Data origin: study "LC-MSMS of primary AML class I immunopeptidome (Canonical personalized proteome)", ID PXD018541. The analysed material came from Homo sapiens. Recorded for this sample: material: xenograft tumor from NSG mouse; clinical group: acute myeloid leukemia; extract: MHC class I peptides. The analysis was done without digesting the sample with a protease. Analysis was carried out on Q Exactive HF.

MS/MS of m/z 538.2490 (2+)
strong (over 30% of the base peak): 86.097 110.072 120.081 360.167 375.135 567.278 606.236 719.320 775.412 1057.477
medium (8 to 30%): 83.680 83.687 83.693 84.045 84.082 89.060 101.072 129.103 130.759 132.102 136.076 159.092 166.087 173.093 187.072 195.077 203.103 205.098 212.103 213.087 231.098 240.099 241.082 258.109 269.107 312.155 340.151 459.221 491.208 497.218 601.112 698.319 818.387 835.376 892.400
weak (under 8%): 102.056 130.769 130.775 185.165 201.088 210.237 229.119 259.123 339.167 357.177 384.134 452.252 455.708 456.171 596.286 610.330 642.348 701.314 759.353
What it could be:
  QEVLDMHGF (confident)
Intensity explained: 59%
Backbone bonds with an ion: 6 of 8
Protein: Protein PML (PML, P29590)
Residues: 343-351
Fragment matches:
y1 +F: 166.087
y3 +HG: 360.167
y4 +M: 491.208
y5 +D: 606.236
y6 +L: 719.320
y7 +V: 818.387
b2 +QE: 258.109
b3 +V: 357.177
b8(2+): 455.708
y2-18: 205.098
y6-18: 701.314
b2-18: 240.099
b2-17: 241.082
b3-18: 339.167
b3-17: 340.151
b4-18: 452.252
b5-18: 567.278
b6-18: 698.319
b7-18: 835.376
b8-18: 892.400
a1: 101.072
EV internal: 229.119
MH internal: 269.107
DMH internal: 384.134
LDMH internal: 497.218
Imm-E-18: 84.045
Imm-L/I: 86.097
Imm-E: 102.056
Imm-H: 110.072
Imm-F: 120.081